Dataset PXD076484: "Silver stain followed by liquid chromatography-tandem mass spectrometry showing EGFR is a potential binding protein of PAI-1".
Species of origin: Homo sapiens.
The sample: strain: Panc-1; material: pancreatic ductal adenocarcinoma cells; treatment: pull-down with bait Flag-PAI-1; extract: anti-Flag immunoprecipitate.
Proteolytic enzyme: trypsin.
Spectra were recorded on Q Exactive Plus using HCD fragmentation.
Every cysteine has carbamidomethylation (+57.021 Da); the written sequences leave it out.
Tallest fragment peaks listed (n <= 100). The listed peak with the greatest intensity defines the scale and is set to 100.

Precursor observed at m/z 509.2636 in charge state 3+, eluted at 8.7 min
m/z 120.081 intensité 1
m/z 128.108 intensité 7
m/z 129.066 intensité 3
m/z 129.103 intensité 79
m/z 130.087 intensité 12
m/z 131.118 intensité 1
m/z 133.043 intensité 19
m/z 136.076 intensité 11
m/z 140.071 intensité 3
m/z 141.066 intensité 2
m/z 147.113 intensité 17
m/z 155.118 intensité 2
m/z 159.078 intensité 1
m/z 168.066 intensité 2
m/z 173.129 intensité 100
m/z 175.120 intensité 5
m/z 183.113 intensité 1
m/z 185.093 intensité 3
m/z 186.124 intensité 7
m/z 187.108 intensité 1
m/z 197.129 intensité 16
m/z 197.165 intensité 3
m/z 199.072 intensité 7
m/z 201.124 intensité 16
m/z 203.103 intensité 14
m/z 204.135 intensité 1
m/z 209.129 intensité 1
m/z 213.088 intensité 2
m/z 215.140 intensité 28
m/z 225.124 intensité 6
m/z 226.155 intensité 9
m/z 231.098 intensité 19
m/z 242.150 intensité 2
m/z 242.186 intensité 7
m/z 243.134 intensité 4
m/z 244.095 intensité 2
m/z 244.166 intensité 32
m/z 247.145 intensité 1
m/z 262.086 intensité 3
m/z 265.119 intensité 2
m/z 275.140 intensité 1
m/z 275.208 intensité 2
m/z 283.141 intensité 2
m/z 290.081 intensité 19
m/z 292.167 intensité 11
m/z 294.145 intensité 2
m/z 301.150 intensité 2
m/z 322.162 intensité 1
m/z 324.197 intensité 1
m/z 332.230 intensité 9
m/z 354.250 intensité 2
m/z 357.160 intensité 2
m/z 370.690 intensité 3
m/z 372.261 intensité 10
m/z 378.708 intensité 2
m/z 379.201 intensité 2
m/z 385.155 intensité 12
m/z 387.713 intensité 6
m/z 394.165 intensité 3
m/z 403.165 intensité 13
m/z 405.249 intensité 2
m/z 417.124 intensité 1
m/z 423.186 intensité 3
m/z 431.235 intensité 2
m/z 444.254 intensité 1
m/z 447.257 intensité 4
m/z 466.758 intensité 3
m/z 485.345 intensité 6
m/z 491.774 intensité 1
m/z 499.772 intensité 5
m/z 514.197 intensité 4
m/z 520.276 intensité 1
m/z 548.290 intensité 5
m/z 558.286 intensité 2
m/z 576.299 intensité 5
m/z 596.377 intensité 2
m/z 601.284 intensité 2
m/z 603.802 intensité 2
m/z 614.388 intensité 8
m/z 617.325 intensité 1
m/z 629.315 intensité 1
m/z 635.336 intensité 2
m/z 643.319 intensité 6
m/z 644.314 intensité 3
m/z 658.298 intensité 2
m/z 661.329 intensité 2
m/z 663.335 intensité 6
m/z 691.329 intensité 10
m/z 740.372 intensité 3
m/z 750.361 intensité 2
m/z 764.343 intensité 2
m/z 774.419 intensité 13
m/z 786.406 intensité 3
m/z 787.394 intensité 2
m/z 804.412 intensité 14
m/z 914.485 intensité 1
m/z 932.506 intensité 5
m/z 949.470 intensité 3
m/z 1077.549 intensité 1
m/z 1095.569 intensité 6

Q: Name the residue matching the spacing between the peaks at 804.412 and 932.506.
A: The spacing of 128.094 matches lysine (K), whose residue mass is 128.095.

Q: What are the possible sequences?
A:
1. TVTEYKIDEDGKK (confident)

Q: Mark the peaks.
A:
173.13	a2
129.10	y1-H2O
147.11	y1
201.12	b2
804.41	y7
130.09	y1-NH3
136.08	imm(Y)
691.33	y6
332.23	y3
663.34	y11²⁺
1095.57	y9
932.51	y8
576.30	y5
548.29	y9²⁺
447.26	y4
466.76	y8²⁺
786.41	y7-H2O
603.80	y10-H2O²⁺
301.15	internal-DGK
275.21	y2
405.25	internal-YKI
558.29	y5-H2O
183.11	b2-H2O
417.12	internal-DEDG
520.28	internal-YKID

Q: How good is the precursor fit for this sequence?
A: The calculated m/z is 509.2630, so the error is +1.2 ppm.